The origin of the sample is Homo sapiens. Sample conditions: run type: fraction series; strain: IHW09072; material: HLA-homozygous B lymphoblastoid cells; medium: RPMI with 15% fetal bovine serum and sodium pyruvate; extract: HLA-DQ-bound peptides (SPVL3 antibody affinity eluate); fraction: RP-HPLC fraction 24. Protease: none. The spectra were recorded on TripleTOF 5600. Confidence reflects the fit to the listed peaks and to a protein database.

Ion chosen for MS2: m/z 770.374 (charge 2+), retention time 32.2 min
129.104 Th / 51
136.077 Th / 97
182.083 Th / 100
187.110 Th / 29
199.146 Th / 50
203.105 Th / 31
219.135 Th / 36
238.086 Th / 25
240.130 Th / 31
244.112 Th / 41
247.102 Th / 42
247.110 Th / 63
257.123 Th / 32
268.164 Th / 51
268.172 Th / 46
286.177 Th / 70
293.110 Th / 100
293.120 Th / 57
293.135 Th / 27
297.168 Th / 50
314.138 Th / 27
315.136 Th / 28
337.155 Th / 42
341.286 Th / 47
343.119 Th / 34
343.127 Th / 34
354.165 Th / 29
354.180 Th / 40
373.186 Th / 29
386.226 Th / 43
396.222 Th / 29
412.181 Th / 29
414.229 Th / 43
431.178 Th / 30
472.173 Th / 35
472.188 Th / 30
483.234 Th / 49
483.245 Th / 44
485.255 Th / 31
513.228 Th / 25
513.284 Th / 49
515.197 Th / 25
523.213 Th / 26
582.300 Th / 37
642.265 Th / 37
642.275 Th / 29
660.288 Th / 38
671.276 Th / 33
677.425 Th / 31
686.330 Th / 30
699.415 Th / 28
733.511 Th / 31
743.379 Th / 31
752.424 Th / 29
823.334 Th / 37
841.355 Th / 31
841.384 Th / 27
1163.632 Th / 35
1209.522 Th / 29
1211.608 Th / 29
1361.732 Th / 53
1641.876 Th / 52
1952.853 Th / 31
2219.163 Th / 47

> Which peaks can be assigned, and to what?
182.083 y(1) +Y | 412.181 y(3) +TE | 671.276 y(6) +SDG | 841.355 y(8) +GI | 199.146 b(2) +VV | 286.177 b(3) +S | 513.284 b(6) +VAG | 699.415 b(7) +W | 293.110 y(2)-H2O | 823.334 y(8)-H2O | 268.164 b(3)-H2O | 1211.608 b(13)-H2O | 136.077 imm Y

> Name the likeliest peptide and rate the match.
VVSVAGWGISDGTEY (confidence 0.99)

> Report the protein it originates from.
Cathepsin Z (CTSZ, Q9UBR2), residues 242 to 256.

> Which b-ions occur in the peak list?
b2, b3, b6 and b7.

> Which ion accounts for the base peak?
m/z 293.110 is assigned as y(2)-H2O, that is, the last 2 residues (EY), charge 1+ after loss of water.

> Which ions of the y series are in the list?
y1, y3, y6 and y8.